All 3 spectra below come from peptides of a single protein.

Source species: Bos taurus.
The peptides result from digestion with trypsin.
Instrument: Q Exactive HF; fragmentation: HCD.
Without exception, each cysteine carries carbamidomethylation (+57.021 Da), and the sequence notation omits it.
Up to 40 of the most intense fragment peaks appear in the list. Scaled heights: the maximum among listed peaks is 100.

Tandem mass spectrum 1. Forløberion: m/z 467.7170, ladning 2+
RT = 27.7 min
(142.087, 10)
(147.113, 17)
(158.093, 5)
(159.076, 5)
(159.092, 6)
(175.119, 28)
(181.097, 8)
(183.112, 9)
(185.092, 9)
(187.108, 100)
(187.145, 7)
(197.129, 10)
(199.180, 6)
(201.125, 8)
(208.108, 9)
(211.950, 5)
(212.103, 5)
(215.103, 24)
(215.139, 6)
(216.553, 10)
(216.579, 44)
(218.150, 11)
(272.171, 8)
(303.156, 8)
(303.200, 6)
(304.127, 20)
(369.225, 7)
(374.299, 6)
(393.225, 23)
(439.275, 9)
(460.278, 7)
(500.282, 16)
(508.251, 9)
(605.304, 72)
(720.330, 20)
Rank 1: DVDPDFAR
Chance of being right: 99%
Assigned peaks: y1-NH3 at 158.093, y1 at 175.119, a2 at 187.108, b2 at 215.103, y5++ at 303.156, y3 at 393.225, y4 at 508.251, y5 at 605.304, y6 at 720.330

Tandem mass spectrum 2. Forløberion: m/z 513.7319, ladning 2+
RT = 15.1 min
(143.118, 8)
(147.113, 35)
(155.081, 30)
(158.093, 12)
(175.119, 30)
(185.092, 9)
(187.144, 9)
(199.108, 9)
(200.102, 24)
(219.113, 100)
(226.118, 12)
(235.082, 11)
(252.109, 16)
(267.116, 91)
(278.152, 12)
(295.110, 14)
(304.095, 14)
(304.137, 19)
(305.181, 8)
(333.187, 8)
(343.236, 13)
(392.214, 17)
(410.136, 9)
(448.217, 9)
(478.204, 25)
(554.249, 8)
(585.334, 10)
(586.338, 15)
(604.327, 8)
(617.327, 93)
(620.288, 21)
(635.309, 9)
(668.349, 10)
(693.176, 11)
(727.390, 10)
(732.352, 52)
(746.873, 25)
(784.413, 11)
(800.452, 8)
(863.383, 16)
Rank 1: YMDPQSASK
Chance of being right: 99%
Assigned peaks: y1 at 147.113, a2 at 267.116, b2 at 295.110, y3 at 305.181, y4 at 392.214, b3 at 410.136, y6 at 617.327, y7 at 732.352, y8 at 863.383

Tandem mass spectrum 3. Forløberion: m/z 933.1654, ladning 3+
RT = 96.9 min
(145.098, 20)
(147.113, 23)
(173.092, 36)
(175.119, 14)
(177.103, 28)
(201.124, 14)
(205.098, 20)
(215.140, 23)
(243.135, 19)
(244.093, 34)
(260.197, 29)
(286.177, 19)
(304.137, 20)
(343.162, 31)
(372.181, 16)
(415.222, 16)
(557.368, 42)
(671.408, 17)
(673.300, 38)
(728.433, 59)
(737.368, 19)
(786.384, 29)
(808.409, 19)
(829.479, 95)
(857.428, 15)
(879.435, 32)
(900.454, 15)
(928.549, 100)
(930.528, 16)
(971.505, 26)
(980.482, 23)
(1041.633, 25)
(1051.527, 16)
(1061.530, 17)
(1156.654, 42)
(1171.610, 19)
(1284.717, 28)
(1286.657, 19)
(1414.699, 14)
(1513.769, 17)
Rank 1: TALEEEIASKVDQVQDIVTGNPTVIK
Chance of being right: 99%
Assigned peaks: a2 at 145.098, y1 at 147.113, b2 at 173.092, internal-VT at 201.124, internal-LE-CO at 215.140, internal-LE at 243.135, internal-DQ at 244.093, y2 at 260.197, b3 at 286.177, internal-VDQ at 343.162, b4 at 415.222, y5 at 557.368, y6 at 671.408, b6 at 673.300, y7 at 728.433, b7 at 786.384, y8 at 829.479, b8 at 857.428, y9 at 928.549, y10 at 1041.633, y11 at 1156.654, b11 at 1171.610, y12 at 1284.717, b12 at 1286.657, b13 at 1414.699, b14 at 1513.769

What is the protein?
IQ motif containing GTPase activating protein 2 (IQGAP2, A0AAA9TLU6).